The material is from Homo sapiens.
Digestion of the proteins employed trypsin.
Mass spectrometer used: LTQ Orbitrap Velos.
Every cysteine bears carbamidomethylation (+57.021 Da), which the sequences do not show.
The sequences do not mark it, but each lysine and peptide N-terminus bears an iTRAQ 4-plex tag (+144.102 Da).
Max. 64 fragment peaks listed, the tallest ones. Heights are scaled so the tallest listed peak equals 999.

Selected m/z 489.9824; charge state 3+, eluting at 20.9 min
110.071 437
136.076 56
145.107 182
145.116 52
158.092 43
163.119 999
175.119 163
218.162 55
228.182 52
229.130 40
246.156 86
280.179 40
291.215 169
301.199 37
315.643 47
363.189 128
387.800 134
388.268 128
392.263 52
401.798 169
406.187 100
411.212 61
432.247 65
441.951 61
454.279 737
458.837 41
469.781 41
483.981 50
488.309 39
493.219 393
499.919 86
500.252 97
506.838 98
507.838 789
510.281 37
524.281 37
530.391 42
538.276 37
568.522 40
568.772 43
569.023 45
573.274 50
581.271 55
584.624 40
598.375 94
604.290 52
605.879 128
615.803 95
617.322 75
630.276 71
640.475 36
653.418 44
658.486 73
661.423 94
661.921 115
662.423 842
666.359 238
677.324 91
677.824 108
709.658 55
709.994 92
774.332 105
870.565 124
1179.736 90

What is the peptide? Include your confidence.
IKKPDYK
Confidence: 0.95
Competing matches: none close

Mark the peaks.
* 291.215 = y1
* 454.279 = y2
* 666.359 = y4
* 469.781 = y5^2+
* 605.879 = y6^2+
* 530.391 = b2
* 401.798 = b3^2+
* 507.838 = b5^2+
* 483.981 = precursor-H2O^3+
* 136.076 = Imm-Y

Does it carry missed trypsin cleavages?
1, namely after K2.

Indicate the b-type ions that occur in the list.
b2, b3 and b5.

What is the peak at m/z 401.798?
The ion b3^2+ gives the peak at m/z 401.798; it corresponds to the first 3 residues (IKK), charge 2+.

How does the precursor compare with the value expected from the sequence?
The calculated value is m/z 489.9842, and the resulting error is -3.7 ppm.